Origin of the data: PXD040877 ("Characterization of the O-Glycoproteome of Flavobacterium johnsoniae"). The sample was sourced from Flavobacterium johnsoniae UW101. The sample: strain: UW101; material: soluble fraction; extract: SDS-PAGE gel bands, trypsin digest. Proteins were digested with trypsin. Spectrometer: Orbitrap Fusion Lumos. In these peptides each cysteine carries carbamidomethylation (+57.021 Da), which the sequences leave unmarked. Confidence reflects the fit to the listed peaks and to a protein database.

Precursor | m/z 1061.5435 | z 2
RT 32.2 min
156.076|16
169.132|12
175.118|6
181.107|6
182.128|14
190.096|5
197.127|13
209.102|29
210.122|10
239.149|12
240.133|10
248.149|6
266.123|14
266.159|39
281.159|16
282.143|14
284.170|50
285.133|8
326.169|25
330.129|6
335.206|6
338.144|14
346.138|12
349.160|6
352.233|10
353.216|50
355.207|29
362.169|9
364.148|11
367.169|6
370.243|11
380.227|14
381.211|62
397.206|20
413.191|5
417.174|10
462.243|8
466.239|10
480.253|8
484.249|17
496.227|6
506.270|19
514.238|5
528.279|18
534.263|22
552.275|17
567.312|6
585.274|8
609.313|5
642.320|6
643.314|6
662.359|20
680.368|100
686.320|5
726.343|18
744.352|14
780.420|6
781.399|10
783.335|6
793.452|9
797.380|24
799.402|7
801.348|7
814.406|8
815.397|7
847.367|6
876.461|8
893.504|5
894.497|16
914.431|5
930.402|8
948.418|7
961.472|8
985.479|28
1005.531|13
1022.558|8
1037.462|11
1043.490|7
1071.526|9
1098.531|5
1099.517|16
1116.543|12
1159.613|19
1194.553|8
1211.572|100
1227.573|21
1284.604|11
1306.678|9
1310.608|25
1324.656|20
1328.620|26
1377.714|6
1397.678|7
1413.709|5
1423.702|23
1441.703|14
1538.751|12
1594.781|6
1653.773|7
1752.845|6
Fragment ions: 175.118 y1 +R, 985.479 y9, 1211.572 y11 +PE, 1324.656 y12 +I, 1538.751 y14 +DV, 1653.773 y15 +D, 1752.845 y16 +V, 370.243 b3 +QKL, 1194.553 y11-NH3, 239.149 b2-H2O, 240.133 b2-NH3, 352.233 b3-H2O, 353.216 b3-NH3, 567.312 b5-NH3, 780.420 b7-H2O, 781.399 b7-NH3, 893.504 b8-H2O, 266.123 int GAH, 330.129 int VDD, 397.206 int EPLG
Putative peptide: QKLVDDVIPEPLGGAHYDR, 90%
Explained intensity: 23%
Backbone bonds with an ion: 7 of 18
Protein: Acetyl-coenzyme A carboxylase carboxyl transferase subunit alpha (accA, A5FNY7)
Location: 257-275
Measured neutral mass: 2121.072 Da
Order not fixed by the main ion series: Q1-L3, D6-V7, P9-E10, P11-D18